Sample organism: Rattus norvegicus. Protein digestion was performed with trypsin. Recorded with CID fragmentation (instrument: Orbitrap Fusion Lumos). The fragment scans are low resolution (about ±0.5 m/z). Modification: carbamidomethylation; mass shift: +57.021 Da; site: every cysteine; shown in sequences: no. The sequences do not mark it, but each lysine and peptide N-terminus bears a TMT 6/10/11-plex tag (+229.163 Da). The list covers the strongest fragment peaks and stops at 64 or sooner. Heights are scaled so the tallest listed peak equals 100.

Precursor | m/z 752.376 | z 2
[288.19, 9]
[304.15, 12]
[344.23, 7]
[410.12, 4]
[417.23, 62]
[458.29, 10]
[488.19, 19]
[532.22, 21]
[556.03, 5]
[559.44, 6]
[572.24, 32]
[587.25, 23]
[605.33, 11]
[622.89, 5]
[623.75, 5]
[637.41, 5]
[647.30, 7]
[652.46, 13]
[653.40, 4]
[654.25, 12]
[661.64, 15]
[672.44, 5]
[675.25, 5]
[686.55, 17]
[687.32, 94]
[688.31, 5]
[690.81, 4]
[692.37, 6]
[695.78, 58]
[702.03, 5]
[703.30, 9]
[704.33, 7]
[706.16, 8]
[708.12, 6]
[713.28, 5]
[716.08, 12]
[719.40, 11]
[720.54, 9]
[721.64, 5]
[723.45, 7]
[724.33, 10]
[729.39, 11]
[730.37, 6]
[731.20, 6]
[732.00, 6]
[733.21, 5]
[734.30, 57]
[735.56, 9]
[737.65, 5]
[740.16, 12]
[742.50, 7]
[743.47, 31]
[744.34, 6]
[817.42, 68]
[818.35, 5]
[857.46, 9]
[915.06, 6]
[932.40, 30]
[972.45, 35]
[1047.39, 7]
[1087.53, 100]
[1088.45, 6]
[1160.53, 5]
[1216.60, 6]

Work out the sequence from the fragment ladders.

Converting the precursor at m/z 752.376 (2+) to neutral mass gives 1502.737 Da.

y ions: C-terminus first, starting mass water plus a proton (19.018):
y2 288.19: +269.17 = possibly L/I + R
y3 417.23: +129.04 = E
y4 532.22: +114.99 = D
y5 647.30: +115.08 = D
y7 817.42: +170.12 = possibly A + V, or G + L/I
y8 932.40: +114.98 = D
y9 1047.39: +114.99 = D
y10 1160.53: +113.14 = L/I
Going from the last y ion to the whole peptide (MH+): 343.21 = N with the terminal +229.16

The b series goes from the N-terminus, and its starting value is a proton (1.007):
b1 344.23: +343.22 = N with the terminal +229.16
b3 572.24: +228.01 = possibly D + L/I, or E + V, or M + P, or N + N
b4 687.32: +115.08 = D
b6 857.46: +170.14 = possibly A + V, or G + L/I
b7 972.45: +114.99 = D
b8 1087.53: +115.08 = D
b9 1216.60: +129.07 = E
Final b -> MH+ less water: 269.13 = possibly L/I + R

Together the steps give NLDD[170.14]DDE[269.17], with each open stretch written as its mass. Leu and Ile weigh the same, so both are written L.

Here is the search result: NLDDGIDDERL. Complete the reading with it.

Gap 170.14 -> GI (170.106)
Gap 269.17 -> RL (269.185)
Whole peptide: calculated 1502.742 Da, measured 1502.737.

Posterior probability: 99%
Assignments:
288.19 y2
344.23 b1
417.23 y3
532.22 y4
572.24 b3
647.30 y5
687.32 b4
688.31 b4 iso1
742.50 y6-H2O
743.47 precursor-H2O^2
817.42 y7
818.35 y7 iso1
857.46 b6
932.40 y8
972.45 b7
1047.39 y9
1087.53 b8
1088.45 b8 iso1
1160.53 y10
1216.60 b9